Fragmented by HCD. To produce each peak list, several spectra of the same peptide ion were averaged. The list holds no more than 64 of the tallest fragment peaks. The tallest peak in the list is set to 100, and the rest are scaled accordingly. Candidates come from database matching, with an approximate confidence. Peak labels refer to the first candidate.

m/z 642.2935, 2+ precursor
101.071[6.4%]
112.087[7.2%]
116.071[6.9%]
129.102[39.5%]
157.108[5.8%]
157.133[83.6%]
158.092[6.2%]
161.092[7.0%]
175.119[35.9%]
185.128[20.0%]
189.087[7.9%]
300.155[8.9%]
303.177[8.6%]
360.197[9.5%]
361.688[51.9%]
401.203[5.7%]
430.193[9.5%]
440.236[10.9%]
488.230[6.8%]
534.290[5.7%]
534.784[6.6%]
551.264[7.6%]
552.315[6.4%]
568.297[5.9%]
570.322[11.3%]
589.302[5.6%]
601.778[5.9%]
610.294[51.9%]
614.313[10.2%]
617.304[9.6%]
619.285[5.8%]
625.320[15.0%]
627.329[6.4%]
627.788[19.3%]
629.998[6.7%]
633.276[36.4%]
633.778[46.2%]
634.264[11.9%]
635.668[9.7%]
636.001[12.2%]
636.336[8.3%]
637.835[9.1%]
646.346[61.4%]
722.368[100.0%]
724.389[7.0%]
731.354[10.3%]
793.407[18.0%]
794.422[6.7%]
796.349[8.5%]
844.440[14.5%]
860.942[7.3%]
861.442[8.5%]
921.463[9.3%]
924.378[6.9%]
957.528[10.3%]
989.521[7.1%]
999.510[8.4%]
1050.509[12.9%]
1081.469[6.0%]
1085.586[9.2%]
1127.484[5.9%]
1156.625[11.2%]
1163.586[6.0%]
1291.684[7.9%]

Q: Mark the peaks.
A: 633.778 p-NH3++, 633.276 y6+, 175.119 y1+, 634.264 b5-NH3+, 360.197 y3+, 796.349 y7+, 112.087 Imm-R-NH3, 924.378 b8+, 488.230 b4+, 158.092 y1-NH3+, 1127.484 y10+, 157.108 y1-H2O+

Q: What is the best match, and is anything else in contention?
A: RAMEYG[Oxidation]AENAR, near certain